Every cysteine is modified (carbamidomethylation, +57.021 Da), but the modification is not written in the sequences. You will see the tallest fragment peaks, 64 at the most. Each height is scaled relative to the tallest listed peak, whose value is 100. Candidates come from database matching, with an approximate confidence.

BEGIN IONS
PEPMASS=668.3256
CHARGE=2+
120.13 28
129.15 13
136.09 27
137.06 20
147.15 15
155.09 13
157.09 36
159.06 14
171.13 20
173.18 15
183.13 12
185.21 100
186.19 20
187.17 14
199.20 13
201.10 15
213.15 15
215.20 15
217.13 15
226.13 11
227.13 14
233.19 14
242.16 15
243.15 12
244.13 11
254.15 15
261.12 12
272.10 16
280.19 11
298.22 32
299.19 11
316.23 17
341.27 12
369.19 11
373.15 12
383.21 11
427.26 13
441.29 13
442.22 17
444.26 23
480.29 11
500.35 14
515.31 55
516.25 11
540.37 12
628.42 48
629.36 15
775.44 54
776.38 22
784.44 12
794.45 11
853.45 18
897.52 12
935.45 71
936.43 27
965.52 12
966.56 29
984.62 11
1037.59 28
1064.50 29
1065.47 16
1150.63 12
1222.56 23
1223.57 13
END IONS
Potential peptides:
1) LGTECFLAQMR(+10), secure, 99%
Molecular formula: C50[13C]6H92N12[15N]4O17S2 | Explained intensity: 52% | Cleavages seen: 10 of 10 | Protein match: Centromere/kinetochore protein zw10 homolog (ZW10, O43264) | Protein positions: 584-594 | Protein's organism: Homo sapiens | Stretches of unproven order: none
Peak assignments:
120.13	immonium F
171.13	b2
185.21	y1
254.15	b3-H2O
272.10	b3
298.22	y2-H2O
316.23	y2
373.15	a4
383.21	b4-H2O
427.26	y3-NH3
444.26	y3
515.31	y4
516.25	y4 iso1
628.42	y5
629.36	y5 iso1
775.44	y6
776.38	y6 iso1
935.45	y7
936.43	y7 iso1
1064.50	y8
1065.47	y8 iso1
1222.56	y10
1223.57	y10 iso1

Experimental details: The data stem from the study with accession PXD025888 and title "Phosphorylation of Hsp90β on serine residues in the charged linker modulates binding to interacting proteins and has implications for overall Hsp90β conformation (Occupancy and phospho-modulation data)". Species of origin: Homo sapiens. Analysis was carried out on Orbitrap Fusion. Fragment m/z values are accurate only to about 0.5.